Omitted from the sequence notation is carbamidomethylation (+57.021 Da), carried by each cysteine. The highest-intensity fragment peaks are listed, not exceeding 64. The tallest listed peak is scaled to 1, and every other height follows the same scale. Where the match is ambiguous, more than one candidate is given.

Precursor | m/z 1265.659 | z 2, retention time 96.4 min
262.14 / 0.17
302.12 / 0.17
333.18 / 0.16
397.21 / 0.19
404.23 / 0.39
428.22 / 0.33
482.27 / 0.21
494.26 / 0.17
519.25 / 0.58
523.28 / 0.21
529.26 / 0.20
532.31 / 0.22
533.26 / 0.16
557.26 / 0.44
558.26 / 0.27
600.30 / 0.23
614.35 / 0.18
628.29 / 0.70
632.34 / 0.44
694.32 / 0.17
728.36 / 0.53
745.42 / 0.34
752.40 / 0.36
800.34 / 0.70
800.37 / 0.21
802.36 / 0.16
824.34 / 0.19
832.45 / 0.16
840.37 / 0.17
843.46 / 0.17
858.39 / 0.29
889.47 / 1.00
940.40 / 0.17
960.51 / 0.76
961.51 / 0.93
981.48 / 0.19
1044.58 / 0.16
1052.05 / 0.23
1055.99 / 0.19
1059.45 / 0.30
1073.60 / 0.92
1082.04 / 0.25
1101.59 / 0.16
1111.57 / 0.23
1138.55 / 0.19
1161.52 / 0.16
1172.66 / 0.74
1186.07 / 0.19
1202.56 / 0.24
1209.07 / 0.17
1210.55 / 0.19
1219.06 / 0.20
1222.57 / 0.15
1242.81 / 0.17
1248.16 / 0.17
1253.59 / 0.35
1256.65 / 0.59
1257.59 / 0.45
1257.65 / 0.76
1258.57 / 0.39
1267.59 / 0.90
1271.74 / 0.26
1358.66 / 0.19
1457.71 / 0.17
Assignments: 404.23 = y4, 428.22 = b4, 519.25 = y5, 529.26 = a5, 557.26 = b5, 600.30 = a6, 628.29 = b6, 632.34 = y6, 745.42 = y7, 800.34 = b8, 832.45 = y8, 889.47 = y9, 940.40 = b10-H2O, 960.51 = y10, 1052.05 = y22 2+, 1059.45 = b11, 1073.60 = y11, 1172.66 = y12, 1256.65 = p-H2O 2+, 1271.74 = y13, 1358.66 = b14, 1457.71 = b15
Suggested sequence: AQDIEAGDGTTTVVVLAGSLLDAASR - tentative or AQDIEAGDGTTTVVVIAGSLLDAASR - tentative
Precursor neutral mass: 2529.303 Da

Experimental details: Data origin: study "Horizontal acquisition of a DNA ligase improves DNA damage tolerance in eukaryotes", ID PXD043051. Taxon: Adineta vaga. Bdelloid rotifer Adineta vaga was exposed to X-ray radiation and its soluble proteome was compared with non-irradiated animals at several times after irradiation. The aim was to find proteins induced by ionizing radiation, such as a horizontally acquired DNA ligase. Sample conditions: material: whole animal soluble protein extract. The proteins were cleaved with trypsin. Acquired on timsTOF Pro.